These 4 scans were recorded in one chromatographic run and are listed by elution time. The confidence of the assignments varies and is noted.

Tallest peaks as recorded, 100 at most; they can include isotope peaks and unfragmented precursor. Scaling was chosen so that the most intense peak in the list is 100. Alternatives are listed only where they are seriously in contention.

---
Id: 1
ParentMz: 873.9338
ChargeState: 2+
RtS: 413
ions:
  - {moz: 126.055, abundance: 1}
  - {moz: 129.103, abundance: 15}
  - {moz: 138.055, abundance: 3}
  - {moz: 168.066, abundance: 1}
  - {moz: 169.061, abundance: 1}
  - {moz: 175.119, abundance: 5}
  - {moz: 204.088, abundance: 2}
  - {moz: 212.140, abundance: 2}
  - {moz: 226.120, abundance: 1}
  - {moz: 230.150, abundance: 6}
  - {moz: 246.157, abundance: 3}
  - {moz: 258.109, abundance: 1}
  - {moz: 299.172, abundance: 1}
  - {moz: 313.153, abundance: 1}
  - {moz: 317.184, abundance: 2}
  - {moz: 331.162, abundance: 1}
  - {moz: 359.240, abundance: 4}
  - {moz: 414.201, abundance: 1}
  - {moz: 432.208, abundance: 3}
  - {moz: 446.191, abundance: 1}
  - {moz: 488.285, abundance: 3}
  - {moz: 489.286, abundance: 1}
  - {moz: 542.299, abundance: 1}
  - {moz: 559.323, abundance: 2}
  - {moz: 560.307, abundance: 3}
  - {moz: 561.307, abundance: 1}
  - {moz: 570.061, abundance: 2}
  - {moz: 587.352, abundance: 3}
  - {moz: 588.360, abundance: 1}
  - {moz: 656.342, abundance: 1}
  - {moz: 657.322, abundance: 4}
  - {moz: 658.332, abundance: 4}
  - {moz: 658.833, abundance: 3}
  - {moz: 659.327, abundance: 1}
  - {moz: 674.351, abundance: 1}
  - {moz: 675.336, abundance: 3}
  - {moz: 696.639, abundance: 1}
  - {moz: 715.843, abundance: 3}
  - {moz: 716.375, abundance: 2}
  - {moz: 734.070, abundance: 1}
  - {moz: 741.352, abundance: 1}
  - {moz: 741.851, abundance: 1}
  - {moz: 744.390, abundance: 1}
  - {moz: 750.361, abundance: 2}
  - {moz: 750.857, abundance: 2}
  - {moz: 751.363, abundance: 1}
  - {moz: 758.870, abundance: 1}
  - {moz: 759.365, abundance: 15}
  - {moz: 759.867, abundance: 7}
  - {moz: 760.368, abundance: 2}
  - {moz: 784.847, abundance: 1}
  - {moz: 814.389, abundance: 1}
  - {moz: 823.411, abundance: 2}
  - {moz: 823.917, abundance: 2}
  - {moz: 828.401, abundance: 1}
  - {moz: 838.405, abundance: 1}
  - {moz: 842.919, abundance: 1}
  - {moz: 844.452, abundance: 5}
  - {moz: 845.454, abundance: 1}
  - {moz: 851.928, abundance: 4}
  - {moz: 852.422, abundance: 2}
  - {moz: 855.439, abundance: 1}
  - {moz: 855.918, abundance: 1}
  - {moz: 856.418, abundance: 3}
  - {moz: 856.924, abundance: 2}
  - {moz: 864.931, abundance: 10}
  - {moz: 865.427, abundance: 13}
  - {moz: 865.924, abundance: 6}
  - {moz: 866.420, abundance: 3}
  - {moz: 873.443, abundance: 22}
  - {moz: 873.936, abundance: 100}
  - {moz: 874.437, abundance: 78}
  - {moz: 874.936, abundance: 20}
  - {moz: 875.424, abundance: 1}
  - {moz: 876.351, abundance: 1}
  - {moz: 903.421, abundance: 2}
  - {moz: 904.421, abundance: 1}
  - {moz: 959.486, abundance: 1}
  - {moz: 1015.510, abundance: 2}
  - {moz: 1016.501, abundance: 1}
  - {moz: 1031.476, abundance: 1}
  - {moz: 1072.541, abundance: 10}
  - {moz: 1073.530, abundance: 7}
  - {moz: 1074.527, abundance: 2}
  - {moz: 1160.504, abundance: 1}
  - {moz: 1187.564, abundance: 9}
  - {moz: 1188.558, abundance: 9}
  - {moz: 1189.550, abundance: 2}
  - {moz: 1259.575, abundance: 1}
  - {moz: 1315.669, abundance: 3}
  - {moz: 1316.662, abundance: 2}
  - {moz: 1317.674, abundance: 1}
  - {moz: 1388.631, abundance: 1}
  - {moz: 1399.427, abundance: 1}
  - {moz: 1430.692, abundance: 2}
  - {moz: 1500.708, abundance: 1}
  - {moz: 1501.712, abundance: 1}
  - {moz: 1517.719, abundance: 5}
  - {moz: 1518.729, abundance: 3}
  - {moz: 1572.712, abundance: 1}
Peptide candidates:
- TKSN[+0.9840]KDGGNQEVEIAR | 99%
Marked peaks:
| m/z | ion |
|---|---|
| 873.936 | precursor^2 |
| 874.437 | precursor^2+i |
| 874.936 | precursor^2+2i |
| 759.365 | y14^2 |
| 865.427 | precursor-17^2 |
| 1072.541 | y10 |
| 864.931 | precursor-18^2 |
| 1187.564 | y11 |
| 1188.558 | y11+i |
| 759.867 | y14^2+i |
| 230.150 | b2 |
| 865.924 | precursor-17^2+i |
| 844.452 | y7 |
| 175.119 | y1 |
| 1517.719 | y14 |
| 359.240 | y3 |
| 658.332 | y12^2 |
| 657.322 | b6-18 |
| 432.208 | b4 |
| 587.352 | y5 |
| 246.157 | y2 |
| 715.843 | y13^2 |
| 560.307 | b5 |
| 658.833 | y12^2+i |
| 675.336 | b6 |
| 488.285 | y4 |
| 866.420 | precursor-17^2+2i |
| 1315.669 | y12 |
| 1518.729 | y14+i |
| 1316.662 | y12+i |
| 823.411 | y15^2 |
| 903.421 | b9 |
| 750.361 | y14-18^2 |
| 317.184 | b3 |
| 750.857 | y14-18^2+i |
| 1430.692 | y13 |
| 823.917 | y15^2+i |
| 1015.510 | y9 |
| 760.368 | y14^2+2i |
| 212.140 | b2-18 |
| 258.109 | internal-QE |
| 845.454 | y7+i |
| 446.191 | internal-SN[+0.9840]KD |
| 313.153 | internal-KSN[+0.9840]-18 |
| 1500.708 | y14-17 |
| 1160.504 | b11 |
| 875.424 | a9 |
| 1501.712 | y14-17+i |
| 751.363 | y14-18^2+2i |
| 414.201 | b4-18 |
| 299.172 | b3-18 |
| 1031.476 | b10 |
| 561.307 | b5+i |
| 1317.674 | y12+2i |
| 1388.631 | b13 |
| 588.360 | y5+i |
| 331.162 | internal-KSN[+0.9840] |
| 904.421 | b9+i |
| 1259.575 | b12 |
| 489.286 | y4+i |
| 542.299 | b5-18 |

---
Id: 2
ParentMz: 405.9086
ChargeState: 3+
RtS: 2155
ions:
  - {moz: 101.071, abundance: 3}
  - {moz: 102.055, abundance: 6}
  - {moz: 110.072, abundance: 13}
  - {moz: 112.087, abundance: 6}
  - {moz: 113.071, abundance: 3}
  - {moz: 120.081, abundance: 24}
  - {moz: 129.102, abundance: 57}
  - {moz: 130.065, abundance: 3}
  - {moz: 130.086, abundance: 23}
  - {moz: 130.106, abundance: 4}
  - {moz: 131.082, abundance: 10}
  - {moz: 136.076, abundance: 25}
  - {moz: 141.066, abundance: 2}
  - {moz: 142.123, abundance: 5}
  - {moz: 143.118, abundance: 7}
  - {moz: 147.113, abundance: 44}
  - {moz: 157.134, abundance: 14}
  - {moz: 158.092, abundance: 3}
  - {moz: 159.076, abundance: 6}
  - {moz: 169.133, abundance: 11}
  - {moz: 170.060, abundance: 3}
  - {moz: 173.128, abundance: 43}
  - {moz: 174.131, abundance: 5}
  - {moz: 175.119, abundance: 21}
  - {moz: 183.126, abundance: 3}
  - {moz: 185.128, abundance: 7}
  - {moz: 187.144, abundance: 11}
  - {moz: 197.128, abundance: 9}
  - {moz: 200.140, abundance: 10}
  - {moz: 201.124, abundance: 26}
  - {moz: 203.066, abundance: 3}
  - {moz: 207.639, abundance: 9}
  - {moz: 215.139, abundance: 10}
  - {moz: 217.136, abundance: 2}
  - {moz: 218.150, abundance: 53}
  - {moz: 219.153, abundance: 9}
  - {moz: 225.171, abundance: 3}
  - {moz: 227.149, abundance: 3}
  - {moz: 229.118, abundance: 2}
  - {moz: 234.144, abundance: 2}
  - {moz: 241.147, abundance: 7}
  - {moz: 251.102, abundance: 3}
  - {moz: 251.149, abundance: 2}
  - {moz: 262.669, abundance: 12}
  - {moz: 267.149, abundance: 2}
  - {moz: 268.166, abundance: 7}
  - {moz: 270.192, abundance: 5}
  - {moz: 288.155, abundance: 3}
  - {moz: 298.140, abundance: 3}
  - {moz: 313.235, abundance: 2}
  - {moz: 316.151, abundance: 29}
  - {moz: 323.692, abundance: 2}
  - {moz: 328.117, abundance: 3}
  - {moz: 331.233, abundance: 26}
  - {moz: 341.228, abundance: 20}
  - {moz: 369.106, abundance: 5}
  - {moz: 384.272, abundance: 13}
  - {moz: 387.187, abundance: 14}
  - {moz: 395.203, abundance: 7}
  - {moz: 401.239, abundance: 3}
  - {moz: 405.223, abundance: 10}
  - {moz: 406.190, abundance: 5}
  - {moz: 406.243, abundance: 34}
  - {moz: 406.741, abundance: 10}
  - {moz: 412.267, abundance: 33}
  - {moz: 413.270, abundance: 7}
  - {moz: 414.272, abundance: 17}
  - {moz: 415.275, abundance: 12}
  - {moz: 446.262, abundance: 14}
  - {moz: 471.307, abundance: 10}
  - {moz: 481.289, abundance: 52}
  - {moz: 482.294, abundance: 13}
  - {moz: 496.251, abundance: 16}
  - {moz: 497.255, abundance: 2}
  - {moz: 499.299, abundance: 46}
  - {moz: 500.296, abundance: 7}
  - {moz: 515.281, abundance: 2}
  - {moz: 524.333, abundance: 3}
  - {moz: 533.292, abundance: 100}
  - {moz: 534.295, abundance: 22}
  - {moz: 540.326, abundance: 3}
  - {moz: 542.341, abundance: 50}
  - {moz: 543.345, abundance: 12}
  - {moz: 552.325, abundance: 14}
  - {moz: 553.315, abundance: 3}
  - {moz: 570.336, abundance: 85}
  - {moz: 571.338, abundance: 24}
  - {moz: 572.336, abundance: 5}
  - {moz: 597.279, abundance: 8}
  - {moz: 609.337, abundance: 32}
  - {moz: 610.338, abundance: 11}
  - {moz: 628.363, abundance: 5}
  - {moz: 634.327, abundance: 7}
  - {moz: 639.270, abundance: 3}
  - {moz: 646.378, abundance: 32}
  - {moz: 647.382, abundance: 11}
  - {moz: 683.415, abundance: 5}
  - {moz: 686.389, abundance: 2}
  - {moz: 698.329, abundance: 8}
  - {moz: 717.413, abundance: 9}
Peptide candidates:
- RIAASALSDIAK | 99%
Marked peaks:
| m/z | ion |
|---|---|
| 533.292 | y5 |
| 570.336 | b6 |
| 129.102 | y1-18 |
| 218.150 | y2 |
| 481.289 | b5-18 |
| 542.341 | a6 |
| 499.299 | b5 |
| 147.113 | y1 |
| 412.267 | b4 |
| 646.378 | y6 |
| 316.151 | internal-LSD |
| 201.124 | y2-17 |
| 331.233 | y3 |
| 571.338 | b6+i |
| 130.086 | y1-17 |
| 534.295 | y5+i |
| 341.228 | b3 |
| 446.262 | y4 |
| 552.325 | b6-18 |
| 157.134 | internal-IA-28 |
| 387.187 | internal-ALSD |
| 482.294 | b5-18+i |
| 384.272 | a4 |
| 543.345 | a6+i |
| 647.382 | y6+i |
| 200.140 | y2-18 |
| 131.082 | internal-AS-28 |
| 219.153 | y2+i |
| 717.413 | y7 |
| 413.270 | b4+i |
| 185.128 | internal-IA |
| 241.147 | b5-18^2 |
| 112.087 | Imm-R-17 |
| 159.076 | internal-AS |
| 628.363 | y6-18 |
| 270.192 | b2 |
| 572.336 | b6+2i |
| 683.415 | b7 |
| 130.106 | y1-18+i |
| 298.140 | internal-LSD-18 |
| 203.066 | internal-SD |
| 515.281 | y5-18 |
| 141.066 | internal-AS-18 |
| 323.692 | y6^2 |
| 313.235 | a3 |
| 267.149 | y5^2 |
| 229.118 | internal-DI |

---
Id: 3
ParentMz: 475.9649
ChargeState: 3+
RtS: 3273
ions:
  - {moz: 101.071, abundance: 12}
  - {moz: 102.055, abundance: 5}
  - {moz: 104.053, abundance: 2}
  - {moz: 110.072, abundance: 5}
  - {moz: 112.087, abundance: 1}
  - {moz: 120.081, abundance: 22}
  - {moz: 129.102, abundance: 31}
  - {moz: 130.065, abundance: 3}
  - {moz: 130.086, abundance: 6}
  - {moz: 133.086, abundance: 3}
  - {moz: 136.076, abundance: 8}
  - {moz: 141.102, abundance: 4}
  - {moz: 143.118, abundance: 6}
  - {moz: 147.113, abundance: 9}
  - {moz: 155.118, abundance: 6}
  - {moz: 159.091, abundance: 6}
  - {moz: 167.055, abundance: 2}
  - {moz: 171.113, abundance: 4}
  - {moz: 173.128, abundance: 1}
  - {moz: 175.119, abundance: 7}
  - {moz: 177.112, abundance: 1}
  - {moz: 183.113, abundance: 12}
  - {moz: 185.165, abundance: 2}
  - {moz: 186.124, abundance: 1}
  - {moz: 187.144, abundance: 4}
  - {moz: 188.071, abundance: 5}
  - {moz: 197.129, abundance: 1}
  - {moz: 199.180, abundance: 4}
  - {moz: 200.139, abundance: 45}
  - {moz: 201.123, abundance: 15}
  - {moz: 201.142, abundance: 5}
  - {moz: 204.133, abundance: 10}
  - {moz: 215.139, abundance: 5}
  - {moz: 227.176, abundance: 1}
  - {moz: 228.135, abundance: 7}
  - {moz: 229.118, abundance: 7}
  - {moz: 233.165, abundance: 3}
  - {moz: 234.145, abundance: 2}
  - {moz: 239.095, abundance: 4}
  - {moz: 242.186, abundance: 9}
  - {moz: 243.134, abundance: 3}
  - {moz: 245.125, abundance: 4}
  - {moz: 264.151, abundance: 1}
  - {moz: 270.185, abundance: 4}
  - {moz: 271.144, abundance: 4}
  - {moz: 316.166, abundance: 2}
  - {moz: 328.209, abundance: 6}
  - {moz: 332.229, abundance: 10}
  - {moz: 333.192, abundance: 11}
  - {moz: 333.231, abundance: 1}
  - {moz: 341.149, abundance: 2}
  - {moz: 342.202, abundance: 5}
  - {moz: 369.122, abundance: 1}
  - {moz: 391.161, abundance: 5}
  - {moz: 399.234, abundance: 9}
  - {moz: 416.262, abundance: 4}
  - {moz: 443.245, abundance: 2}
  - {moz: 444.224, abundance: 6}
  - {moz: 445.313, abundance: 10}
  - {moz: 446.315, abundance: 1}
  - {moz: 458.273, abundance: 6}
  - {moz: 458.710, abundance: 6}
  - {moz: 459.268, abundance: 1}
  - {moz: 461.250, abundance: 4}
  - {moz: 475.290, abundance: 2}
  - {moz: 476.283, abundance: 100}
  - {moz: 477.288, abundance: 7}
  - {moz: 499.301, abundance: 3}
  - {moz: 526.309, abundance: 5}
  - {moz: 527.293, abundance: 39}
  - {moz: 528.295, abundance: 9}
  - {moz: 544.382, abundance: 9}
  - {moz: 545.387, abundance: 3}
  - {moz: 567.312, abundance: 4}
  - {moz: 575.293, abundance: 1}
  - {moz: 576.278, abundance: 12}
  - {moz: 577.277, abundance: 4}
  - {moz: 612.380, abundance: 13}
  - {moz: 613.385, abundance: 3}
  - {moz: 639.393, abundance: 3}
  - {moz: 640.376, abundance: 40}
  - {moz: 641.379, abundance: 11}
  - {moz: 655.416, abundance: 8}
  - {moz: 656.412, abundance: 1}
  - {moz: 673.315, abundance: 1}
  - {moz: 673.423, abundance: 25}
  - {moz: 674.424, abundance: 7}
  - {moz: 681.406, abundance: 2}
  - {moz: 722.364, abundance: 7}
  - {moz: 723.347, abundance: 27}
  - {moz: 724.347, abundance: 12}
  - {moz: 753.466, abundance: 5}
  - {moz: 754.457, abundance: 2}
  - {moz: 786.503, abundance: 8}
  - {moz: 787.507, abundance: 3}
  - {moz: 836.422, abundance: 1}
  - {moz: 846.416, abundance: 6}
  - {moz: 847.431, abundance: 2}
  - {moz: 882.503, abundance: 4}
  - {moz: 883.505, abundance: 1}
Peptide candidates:
- RLQ[+0.9840]QLIEVLKGK | 95%
Marked peaks:
| m/z | ion |
|---|---|
| 640.376 | b5 |
| 527.293 | b4 |
| 129.102 | y1-18 |
| 673.423 | y6 |
| 612.380 | a5 |
| 101.071 | Imm-Q |
| 641.379 | b5+i |
| 332.229 | y3 |
| 445.313 | y4 |
| 204.133 | y2 |
| 544.382 | y5 |
| 528.295 | b4+i |
| 147.113 | y1 |
| 399.234 | b3 |
| 786.503 | y7 |
| 655.416 | y6-18 |
| 674.424 | y6+i |
| 328.209 | y6-18^2 |
| 130.086 | y1-17 |
| 342.202 | internal-IEV |
| 753.466 | b6 |
| 102.055 | Imm-E |
| 882.503 | b7 |
| 787.507 | y7+i |
| 499.301 | a4 |
| 613.385 | a5+i |
| 545.387 | y5+i |
| 446.315 | y4+i |
| 264.151 | b4^2 |
| 333.231 | y3+i |
| 883.505 | b7+i |
| 112.087 | Imm-R-17 |
| 186.124 | y2-18 |

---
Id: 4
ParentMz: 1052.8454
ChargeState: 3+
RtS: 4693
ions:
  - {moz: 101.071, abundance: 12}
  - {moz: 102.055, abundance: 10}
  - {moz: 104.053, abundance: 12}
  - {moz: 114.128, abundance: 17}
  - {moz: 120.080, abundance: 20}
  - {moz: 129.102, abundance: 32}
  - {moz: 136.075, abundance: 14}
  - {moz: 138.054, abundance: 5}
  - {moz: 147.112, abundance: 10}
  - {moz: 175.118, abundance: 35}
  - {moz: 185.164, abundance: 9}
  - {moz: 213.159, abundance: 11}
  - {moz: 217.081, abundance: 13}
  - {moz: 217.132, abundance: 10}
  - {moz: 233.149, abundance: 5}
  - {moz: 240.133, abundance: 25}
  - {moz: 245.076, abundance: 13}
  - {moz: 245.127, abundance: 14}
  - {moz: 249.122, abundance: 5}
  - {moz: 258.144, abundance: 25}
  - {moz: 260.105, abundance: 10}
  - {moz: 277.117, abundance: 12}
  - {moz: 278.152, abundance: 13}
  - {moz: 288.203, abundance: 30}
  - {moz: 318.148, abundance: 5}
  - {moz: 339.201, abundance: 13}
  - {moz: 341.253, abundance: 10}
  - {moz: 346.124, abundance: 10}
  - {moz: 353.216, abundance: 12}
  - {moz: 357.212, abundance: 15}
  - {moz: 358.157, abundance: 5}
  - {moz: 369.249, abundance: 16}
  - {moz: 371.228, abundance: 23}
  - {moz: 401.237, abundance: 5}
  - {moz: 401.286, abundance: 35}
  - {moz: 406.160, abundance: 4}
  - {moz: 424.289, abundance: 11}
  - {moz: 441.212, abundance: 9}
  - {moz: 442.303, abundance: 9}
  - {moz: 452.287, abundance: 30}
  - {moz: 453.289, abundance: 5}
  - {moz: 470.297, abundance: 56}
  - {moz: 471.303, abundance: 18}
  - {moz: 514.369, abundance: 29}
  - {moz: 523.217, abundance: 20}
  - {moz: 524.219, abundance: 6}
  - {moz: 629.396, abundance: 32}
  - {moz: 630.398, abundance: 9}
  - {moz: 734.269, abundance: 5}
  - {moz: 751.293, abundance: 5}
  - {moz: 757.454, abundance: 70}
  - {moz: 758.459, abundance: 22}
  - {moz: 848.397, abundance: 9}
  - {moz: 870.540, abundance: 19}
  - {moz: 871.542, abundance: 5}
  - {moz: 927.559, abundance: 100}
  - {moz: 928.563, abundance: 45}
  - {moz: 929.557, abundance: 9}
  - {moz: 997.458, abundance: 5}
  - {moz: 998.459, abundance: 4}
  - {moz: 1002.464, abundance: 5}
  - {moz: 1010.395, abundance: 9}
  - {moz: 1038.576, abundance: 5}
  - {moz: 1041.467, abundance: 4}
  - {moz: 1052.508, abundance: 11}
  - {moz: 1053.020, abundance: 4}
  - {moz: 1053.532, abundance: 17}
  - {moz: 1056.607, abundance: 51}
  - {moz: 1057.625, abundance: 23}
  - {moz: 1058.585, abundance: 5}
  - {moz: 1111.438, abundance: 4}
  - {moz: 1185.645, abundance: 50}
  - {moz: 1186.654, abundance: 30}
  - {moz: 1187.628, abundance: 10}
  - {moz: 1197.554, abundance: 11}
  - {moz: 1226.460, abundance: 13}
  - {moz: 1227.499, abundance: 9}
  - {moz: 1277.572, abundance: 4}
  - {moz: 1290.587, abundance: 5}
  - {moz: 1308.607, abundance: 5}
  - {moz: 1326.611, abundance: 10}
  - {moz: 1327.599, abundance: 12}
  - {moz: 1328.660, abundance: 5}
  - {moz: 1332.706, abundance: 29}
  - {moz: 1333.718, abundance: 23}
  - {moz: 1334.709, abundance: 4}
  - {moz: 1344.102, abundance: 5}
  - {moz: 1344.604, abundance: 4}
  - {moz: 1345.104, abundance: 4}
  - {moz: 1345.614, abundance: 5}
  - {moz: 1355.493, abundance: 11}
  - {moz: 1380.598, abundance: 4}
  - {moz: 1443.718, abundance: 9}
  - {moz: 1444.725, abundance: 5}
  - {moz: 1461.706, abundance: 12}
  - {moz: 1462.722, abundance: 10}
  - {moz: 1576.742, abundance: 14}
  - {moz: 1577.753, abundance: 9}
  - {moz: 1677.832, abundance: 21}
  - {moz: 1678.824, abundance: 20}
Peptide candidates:
- EKIVPFYN[+0.9840]GGNC[+57.0215]VTDEFEEGIQDIILR | 80%
- EKIVPFYNGGN[+0.9840]C[+57.0215]VTDEFEEGIQDIILR | 20%
Too few site-determining ions to place the modification firmly.
Marked peaks for the leading candidate:
| m/z | ion |
|---|---|
| 927.559 | y8 |
| 757.454 | y6 |
| 470.297 | b4 |
| 1056.607 | y9 |
| 1185.645 | y10 |
| 928.563 | y8+i |
| 401.286 | y3 |
| 175.118 | y1 |
| 629.396 | y5 |
| 452.287 | b4-18 |
| 1186.654 | y10+i |
| 288.203 | y2 |
| 1332.706 | y11 |
| 514.369 | y4 |
| 240.133 | b2-18 |
| 258.144 | b2 |
| 371.228 | b3 |
| 1333.718 | y11+i |
| 758.459 | y6+i |
| 1677.832 | y14 |
| 523.217 | internal-PFYN[+0.9840] |
| 120.080 | Imm-F |
| 1678.824 | y14+i |
| 870.540 | y7 |
| 471.303 | b4+i |
| 245.127 | internal-PF |
| 136.075 | Imm-Y |
| 245.076 | internal-DE |
| 217.081 | internal-TD |
| 277.117 | internal-EF |
| 353.216 | b3-18 |
| 101.071 | Imm-Q |
| 213.159 | internal-IV |
| 102.055 | a1 |
| 341.253 | internal-KIV |
| 217.132 | internal-PF-28 |
| 346.124 | internal-TDE |
| 260.105 | internal-C[+57.0215]V |
| 185.164 | internal-IV-28 |
| 442.303 | a4 |
| 630.398 | y5+i |
| 524.219 | internal-PFYN[+0.9840]+i |
| 249.122 | internal-EF-28 |
| 871.542 | y7+i |
| 453.289 | b4-18+i |
| 406.160 | internal-EFE |

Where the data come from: Source species: Homo sapiens. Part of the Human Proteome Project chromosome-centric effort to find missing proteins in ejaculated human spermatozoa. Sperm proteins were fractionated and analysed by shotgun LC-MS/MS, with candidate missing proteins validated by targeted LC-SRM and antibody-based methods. Conditions of this sample: material: ejaculated spermatozoa. Digestion was done with trypsin. Frag. method: HCD.